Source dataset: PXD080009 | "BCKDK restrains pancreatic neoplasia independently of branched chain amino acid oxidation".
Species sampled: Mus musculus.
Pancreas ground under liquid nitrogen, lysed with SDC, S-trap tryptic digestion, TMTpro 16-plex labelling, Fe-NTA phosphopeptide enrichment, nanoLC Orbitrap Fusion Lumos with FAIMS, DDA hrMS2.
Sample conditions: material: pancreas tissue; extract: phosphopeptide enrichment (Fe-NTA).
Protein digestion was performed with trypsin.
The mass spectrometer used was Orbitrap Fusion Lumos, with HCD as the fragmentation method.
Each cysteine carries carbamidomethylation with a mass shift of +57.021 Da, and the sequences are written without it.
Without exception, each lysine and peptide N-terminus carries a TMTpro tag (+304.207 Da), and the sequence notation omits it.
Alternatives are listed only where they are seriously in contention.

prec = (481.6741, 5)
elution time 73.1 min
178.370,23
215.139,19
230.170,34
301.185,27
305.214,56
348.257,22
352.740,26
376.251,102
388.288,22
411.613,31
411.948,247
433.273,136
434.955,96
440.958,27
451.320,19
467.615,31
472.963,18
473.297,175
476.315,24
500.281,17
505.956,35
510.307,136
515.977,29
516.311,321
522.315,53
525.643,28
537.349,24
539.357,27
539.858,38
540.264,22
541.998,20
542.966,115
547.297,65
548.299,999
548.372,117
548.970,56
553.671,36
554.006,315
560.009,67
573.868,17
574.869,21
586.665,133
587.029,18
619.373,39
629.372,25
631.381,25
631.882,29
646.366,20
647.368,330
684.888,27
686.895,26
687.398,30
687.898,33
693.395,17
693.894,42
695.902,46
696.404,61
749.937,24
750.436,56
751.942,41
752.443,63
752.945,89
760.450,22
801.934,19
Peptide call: AGDVLEDS[+79.9663]PKRPK
Conf.: 99%
Could also be: none close
Calculated mass: 2403.3345 Da
Error: -0.1 ppm
Source protein: Hepatoma-derived growth factor (Hdgf, P51859)
Position in protein: 158-170
Organism: Mus musculus
Precursor neutral mass: 2403.334 Da
Stretches of unproven order: P9-K10
Assigned peaks: y1 451.320 | y2 548.372 | y3++ 352.740 | y5+++ 411.948 | y6+++ 467.615 | y7+++ 505.956 | y8+++ 548.970 | y9+++ 586.665 | b1 376.251 | b2 433.273 | b3 548.299 | b4 647.368 | b5 760.450 | a1 348.257 | a4 619.373 | tag ion 305.214